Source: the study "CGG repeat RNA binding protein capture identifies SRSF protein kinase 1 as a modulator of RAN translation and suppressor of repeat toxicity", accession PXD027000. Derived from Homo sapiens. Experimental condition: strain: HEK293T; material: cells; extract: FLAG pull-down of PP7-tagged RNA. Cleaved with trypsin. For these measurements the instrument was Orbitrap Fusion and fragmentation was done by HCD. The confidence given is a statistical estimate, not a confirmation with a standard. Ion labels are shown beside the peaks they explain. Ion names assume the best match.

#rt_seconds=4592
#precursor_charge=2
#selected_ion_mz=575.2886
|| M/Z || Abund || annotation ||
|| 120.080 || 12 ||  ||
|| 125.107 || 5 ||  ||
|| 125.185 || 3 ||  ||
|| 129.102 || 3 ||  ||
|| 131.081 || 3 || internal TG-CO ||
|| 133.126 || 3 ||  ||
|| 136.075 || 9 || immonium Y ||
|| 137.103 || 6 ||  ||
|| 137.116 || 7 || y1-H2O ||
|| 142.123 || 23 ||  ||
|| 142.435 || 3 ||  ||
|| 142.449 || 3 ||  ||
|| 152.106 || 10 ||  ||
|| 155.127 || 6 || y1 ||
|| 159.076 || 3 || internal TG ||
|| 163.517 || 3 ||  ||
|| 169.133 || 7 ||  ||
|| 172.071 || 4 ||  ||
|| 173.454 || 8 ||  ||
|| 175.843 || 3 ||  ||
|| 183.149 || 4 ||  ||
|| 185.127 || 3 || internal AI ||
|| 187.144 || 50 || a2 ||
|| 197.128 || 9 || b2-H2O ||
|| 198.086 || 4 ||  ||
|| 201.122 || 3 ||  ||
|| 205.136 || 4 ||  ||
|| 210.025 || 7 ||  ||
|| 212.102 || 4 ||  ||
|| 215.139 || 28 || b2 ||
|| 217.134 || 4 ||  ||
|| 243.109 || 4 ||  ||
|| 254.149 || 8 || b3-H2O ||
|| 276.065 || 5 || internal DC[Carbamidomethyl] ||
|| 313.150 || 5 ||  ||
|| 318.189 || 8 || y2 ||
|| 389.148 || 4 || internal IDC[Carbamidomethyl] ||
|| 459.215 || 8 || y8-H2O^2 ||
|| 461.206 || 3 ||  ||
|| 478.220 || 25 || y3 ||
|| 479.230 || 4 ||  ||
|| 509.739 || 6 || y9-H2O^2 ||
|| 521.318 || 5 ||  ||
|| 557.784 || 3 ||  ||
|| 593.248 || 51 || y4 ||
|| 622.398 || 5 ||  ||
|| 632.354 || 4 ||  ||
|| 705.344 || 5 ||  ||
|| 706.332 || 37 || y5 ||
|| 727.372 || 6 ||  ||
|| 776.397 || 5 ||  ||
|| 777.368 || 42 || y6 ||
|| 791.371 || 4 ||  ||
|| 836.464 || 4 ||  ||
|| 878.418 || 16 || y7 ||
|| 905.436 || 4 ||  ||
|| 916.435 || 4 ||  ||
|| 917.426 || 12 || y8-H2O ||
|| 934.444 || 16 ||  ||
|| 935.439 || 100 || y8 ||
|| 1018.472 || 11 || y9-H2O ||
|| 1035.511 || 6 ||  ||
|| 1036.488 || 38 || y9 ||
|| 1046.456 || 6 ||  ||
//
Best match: LTGTAIDC[Carbamidomethyl]YK[Label:13C(6)15N(2)]
Match probability: 99%
Close rivals: nothing close
Elemental formula: C43[13C]6H80N10[15N]2O17S | Explained intensity: 69% | Cleavages seen: 9 of 9 | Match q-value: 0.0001 | Taxon: Homo sapiens